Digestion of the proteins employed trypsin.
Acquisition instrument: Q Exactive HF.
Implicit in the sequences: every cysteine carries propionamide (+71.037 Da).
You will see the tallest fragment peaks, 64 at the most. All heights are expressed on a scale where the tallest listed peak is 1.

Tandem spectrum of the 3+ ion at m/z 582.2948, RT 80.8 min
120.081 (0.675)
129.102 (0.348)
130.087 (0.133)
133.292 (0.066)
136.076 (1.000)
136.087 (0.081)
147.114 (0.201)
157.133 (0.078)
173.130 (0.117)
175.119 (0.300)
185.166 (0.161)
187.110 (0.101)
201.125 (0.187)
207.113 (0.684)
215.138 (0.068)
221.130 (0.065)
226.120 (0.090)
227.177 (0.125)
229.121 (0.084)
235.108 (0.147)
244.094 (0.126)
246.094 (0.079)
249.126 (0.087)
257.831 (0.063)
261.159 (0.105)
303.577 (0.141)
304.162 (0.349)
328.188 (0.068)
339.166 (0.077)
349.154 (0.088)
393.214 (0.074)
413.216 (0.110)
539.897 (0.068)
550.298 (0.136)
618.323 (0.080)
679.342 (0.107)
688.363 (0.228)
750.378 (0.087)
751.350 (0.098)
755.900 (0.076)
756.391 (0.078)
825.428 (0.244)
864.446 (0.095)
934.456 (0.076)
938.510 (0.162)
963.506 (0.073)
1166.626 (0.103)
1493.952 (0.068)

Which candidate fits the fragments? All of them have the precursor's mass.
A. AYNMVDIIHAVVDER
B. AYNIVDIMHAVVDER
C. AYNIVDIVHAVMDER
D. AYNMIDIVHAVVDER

Choice A (AYNMVDIIHAVVDER). b and y ions matched: 10 for A, 8 for B, 5 for C and 8 for D.

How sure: high, 99%
Interpreted peaks:
136.076,Imm-Y
175.119,y1
201.125,internal DI-CO
207.113,a2
227.177,internal II
229.121,internal DI
235.108,b2
246.094,internal NM
304.162,y2
328.188,internal VDI
349.154,b3
413.216,y7++
688.363,y6
755.900,y13++
825.428,y7
938.510,y8
1166.626,y10